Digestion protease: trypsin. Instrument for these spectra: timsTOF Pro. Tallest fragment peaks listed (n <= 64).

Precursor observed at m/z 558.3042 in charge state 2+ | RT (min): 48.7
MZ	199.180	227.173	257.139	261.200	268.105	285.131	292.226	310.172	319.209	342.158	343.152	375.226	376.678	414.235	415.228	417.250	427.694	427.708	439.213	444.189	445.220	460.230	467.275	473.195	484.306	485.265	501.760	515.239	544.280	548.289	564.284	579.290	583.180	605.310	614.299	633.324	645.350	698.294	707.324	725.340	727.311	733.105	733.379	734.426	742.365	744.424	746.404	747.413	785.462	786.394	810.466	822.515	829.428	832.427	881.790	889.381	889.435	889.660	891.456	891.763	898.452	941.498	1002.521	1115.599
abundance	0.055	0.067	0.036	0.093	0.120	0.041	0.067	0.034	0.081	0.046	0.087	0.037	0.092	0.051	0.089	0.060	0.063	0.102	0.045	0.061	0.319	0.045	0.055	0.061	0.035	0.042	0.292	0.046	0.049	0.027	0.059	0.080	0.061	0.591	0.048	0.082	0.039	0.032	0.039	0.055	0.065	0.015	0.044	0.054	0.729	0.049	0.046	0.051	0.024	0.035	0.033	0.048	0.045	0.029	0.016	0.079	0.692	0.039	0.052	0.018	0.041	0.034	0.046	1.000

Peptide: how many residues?
Residue count: 9.

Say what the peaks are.
417.250 y3 +LER; 548.289 y4 +M; 605.310 y5 +G; 742.365 y6 +H; 889.435 y7 +F; 445.220 y7(2+); 1002.521 y8 +I; 501.760 y8(2+); 227.173 b2 +II; 941.498 b8; 725.340 y6-17; 199.180 a2; 1115.599 precursor; 342.158 internal FHG; 439.213 internal HGML; 473.195 internal FHGM

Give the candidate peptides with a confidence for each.
IIFHGMLER
Reliability: confident
Alternatives: -
Probable co-eluting peptide: KGDLTGAVSTISGNDLK/3 at m/z 559.30, with 375.226 y3; 414.235 b4; 633.324 y6; 746.404 y7